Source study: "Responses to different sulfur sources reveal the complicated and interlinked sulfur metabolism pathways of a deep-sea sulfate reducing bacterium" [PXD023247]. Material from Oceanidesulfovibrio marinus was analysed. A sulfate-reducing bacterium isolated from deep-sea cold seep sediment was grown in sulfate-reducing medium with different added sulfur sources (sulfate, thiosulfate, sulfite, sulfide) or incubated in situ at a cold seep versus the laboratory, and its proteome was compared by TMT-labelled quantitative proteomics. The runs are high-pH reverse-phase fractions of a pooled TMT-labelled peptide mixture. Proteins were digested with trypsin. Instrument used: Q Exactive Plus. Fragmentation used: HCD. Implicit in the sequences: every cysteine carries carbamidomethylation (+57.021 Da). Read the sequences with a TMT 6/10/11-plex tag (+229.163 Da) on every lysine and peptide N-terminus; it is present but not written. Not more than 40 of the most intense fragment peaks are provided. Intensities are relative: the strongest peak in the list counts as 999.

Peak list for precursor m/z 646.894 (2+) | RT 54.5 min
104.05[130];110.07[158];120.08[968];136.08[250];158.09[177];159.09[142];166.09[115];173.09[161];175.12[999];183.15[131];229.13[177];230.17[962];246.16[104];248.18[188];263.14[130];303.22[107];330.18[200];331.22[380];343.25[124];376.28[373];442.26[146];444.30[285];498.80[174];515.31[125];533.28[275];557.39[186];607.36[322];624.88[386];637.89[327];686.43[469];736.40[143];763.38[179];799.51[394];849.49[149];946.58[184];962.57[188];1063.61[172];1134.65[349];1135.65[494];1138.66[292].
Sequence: TLIELFTAR (confident, 99%)
Theoretical neutral mass: 1291.7703 Da
Bonds covered: 8 of 8
Protein's organism: Oceanidesulfovibrio marinus
Order taken from the database: none
Peak identities:
| m/z | ion |
|---|---|
| 120.08 | immonium F |
| 158.09 | y1-NH3 |
| 173.09 | int(TA) |
| 175.12 | y1 |
| 229.13 | y2-NH3 |
| 230.17 | cleaved tag |
| 246.16 | y2 |
| 303.22 | a1 |
| 330.18 | y3-NH3 |
| 331.22 | b1 |
| 444.30 | b2 |
| 557.39 | b3 |
| 607.36 | y5 |
| 637.89 | precursor-H2O++ |
| 686.43 | b4 |
| 736.40 | y6 |
| 799.51 | b5 |
| 849.49 | y7 |
| 946.58 | b6 |
| 962.57 | y8 |